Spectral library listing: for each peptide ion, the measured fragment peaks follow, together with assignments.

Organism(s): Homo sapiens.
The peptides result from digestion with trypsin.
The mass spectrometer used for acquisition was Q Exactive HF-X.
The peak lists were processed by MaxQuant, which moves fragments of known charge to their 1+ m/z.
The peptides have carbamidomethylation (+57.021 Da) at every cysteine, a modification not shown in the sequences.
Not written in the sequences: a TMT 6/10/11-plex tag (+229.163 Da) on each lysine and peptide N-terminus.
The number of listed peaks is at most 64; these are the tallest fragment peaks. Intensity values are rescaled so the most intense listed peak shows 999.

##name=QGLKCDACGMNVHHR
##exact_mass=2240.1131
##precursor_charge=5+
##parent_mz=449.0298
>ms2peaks
1345.845  999
230.171  364 (cleaved tag)
885.595  289 (b4+)
415.251  254 (b2+)
1281.844  211
1160.653  184 (b6+)
175.119  119 (y1+)
857.599  115 (a4+)
742.447  112
110.072  107 (immonium H)
133.043  105 (immonium C(cam))
740.440  100
312.179  99 (y2+)
850.412  93 (y7+)
2084.367  88
1125.720  77
662.350  72 (y5+)
715.452  60
376.277  57
1010.442  51 (y8+)
2087.375  51
386.259  50
493.316  38
113.071  36
633.324  35 (int. KCD)
276.066  35
218.060  35
739.439  33
1931.252  31
793.391  31 (y6+)
330.271  29
548.307  28 (y4+)
504.337  25
157.126  25
1564.912  25
500.341  24 (a3+)
528.336  23 (b3+)
313.245  23
511.284  23
1045.627  23 (b5+)
116.017  23
393.235  21
890.554  21
1006.535  21
330.235  20 (a1+)
1926.234  20
851.561  20
295.152  19 (y2-NH3+)
161.075  18
185.056  18
230.060  18
398.224  18 (b2-NH3+)
993.416  18 (y8-NH3+)
668.403  18
104.053  17 (immonium M)
1017.631  17 (a5+)
225.123  16 (y3++)
459.778  15
173.150  15
868.567  15 (b4-NH3+)
479.317  14
349.100  14 (int. CGM)
275.126  14
1731.080  14
Est. probability: 99%

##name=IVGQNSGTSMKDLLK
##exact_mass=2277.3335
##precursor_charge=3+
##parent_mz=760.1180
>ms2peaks
230.171  999 (cleaved tag)
2278.346  386 (prec+)
2122.223  370
343.255  322 (b1+)
376.277  259 (y1+)
315.260  206 (a1+)
602.445  171 (y3+)
110.072  154
614.253  139
1676.910  125 (b12+)
442.324  124 (b2+)
1837.030  97 (y13+)
1936.102  86 (y14+)
489.361  83 (y2+)
717.473  76 (y4+)
173.150  69
188.160  59
120.081  59
627.404  53 (b4+)
176.160  52
499.346  52 (b3+)
136.076  50
2105.212  48
1074.732  45 (y5+)
186.153  45
983.546  44
741.448  42 (b5+)
248.182  38
155.126  35
1790.991  33
517.320  32
1334.662  31
1519.779  30
1651.953  30 (y11+)
175.119  29
414.329  29 (a2+)
473.330  27
101.071  27 (immonium Q)
158.137  26
175.157  26
599.409  26 (a4+)
1292.803  26 (y7+)
630.405  26
2261.320  25
158.131  24
1537.906  24 (y10+)
834.493  23
214.800  23
156.123  21
1681.915  21
473.293  20
1025.596  20
885.500  20 (b7+)
1971.109  19
372.246  18
1903.078  18 (b14+)
301.208  18
1205.775  18 (y6+)
1522.788  18
1969.118  17
229.168  17
1965.092  17
1073.580  17 (b9+)
1821.020  17
Est. probability: 99%

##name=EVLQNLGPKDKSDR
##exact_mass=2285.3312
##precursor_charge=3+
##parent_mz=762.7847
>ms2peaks
2286.347  999 (prec+)
2129.224  534
230.171  396 (cleaved tag)
175.120  379 (y1+)
2268.326  284
1524.832  266
2112.217  234
110.072  218
1693.887  156
1408.855  154
734.438  146 (y4+)
2112.235  113 (b13+)
359.214  105 (b1+)
358.266  97
1830.947  93
571.889  89
458.283  78 (b2+)
1552.913  72 (b10+)
2226.314  65
1463.796  63
1592.839  62
386.261  62
1426.866  58
101.071  57 (immonium Q)
1444.872  56
798.433  55
813.469  54 (b5+)
376.277  54
699.429  51 (b4+)
173.150  51
647.339  51
533.298  50
1360.801  49 (y8+)
1524.735  48
571.365  48 (b3+)
711.403  46
156.124  46
1812.934  45
1367.707  44
226.119  44
115.087  39
1829.070  37 (y12+)
158.136  35
1279.810  35
1928.152  35 (y13+)
331.219  35 (a1+)
430.287  35 (a2+)
927.496  34
590.319  33
176.160  33
559.328  33
155.126  32
136.076  32
966.414  32
1048.590  31
583.341  31
188.160  31
287.194  30
780.421  30
112.087  29 (immonium R-NH3)
248.182  27
239.115  27
1303.776  27 (y7+)
1369.719  26
Est. probability: 99%

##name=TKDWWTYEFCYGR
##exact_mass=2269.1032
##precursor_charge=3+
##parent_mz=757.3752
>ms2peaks
803.505  999 (b3+)
230.171  483 (cleaved tag)
2113.995  309
2271.122  273
1147.670  232 (a5+)
136.076  232 (immonium Y)
175.120  182 (y1+)
120.081  166 (immonium F)
1568.820  165 (b8+)
1468.621  162
1095.460  149 (y8+)
702.305  141 (y5+)
989.585  128 (b4+)
1175.666  127 (b5+)
1276.713  120 (b6+)
159.092  117 (immonium W)
731.520  116
1258.704  98 (b6-H2O+)
110.072  88
646.379  78
133.043  75 (immonium C(cam))
158.093  75 (y1-NH3+)
1439.779  74 (b7+)
831.349  69 (y6+)
376.277  67
961.590  65 (a4+)
1281.539  64 (y9+)
995.415  64
649.388  63
173.150  61
378.178  54 (y3-NH3+)
2095.975  54
395.205  52 (y3+)
248.182  50
994.413  50 (y7+)
296.107  50
112.087  46 (immonium R-NH3)
188.160  45
331.219  45 (b1+)
555.237  44 (y4+)
176.160  40
265.119  39 (int. TY)
186.154  39
232.141  39 (y2+)
1248.717  38 (a6+)
1955.859  37
215.115  36 (y2-NH3+)
648.389  35
293.114  34 (int. YE)
308.107  34 (int. FC)
237.124  33 (int. TY-CO)
1540.826  33 (a8+)
155.126  31
688.477  29 (b2+)
1715.889  29 (b9+)
1411.781  29 (a7+)
538.210  29 (y4-NH3+)
102.055  28 (immonium E)
394.162  28 (int. TYE)
660.482  27 (a2+)
175.157  27
165.103  27
156.124  27
1019.544  27
Est. probability: 99%

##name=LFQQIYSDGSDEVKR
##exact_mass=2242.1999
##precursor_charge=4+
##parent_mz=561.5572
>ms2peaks
1019.571  999 (y7+)
1384.695  962 (y10+)
490.324  852 (b2+)
136.076  846 (immonium Y)
1221.631  845 (y9+)
618.383  787 (b3+)
230.171  672 (cleaved tag)
746.442  651 (b4+)
685.503  530
760.490  428 (y4+)
1684.091  391
507.351  364
175.119  296 (y1+)
120.081  295 (immonium F)
101.071  259 (immonium Q)
1134.598  251 (y8+)
718.447  184 (a4+)
1227.568  184
635.410  177
376.277  176
1682.991  171
315.260  168 (a1+)
1526.965  165
630.347  127
1366.683  116 (y10-H2O+)
110.072  112
590.387  109 (a3+)
248.181  108
1497.781  106 (y11+)
344.259  104
631.447  95 (y3+)
515.352  93 (y2-NH3+)
1529.973  90
197.129  84
862.449  83
240.099  82
462.329  78 (a2+)
1065.511  72
223.109  70
701.382  69
1524.865  68
859.529  62 (b5+)
875.517  61 (y5+)
1203.617  58 (y9-H2O+)
1527.875  57
119.049  57
865.456  54
1585.071  51
173.150  51
447.315  46
729.416  45 (b4-NH3+)
276.135  44 (int. FQ)
1002.552  44 (y7-NH3+)
1067.514  42
260.089  41 (int. SDG)
203.067  41 (int. SD)
308.161  41
158.093  40 (y1-NH3+)
274.188  40
196.145  39
245.078  36 (int. DE)
112.087  35 (immonium R-NH3)
386.260  34
513.337  34
Est. probability: 99%

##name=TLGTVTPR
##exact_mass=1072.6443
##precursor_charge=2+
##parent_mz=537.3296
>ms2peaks
1073.654  999 (prec+)
230.171  864 (cleaved tag)
255.146  434 (y2-NH3+)
602.373  422 (b4+)
916.527  312
175.119  303 (y1+)
1029.628  271
331.219  221 (b1+)
919.535  218
110.071  190
701.442  188 (b5+)
272.173  169 (y2+)
918.538  152
802.491  134 (b6+)
158.093  130 (y1-NH3+)
630.359  116 (y6+)
501.325  108 (b3+)
303.224  105 (a1+)
743.447  102 (y7+)
112.087  100 (immonium R-NH3)
173.150  97
574.378  90 (a4+)
872.502  90
376.277  89
584.362  86 (b4-H2O+)
140.082  84
1055.645  79
673.447  76 (a5+)
444.303  75 (b2+)
115.087  73
844.495  71
214.343  70
248.181  66
573.377  65
188.160  65
186.153  64
683.431  63 (b5-H2O+)
758.461  62
356.194  61 (y3-NH3+)
558.347  60
212.140  58
875.511  57
176.160  55
312.167  55
874.512  54
556.367  48
898.510  42
116.071  42
201.124  41
175.157  41
915.530  39
136.076  37
901.520  36
120.081  36
229.167  32
171.113  31
101.071  30
784.479  30 (b6-H2O+)
473.294  28
1057.697  27
214.120  26
102.055  26
871.501  26
254.152  26
Est. probability: 99%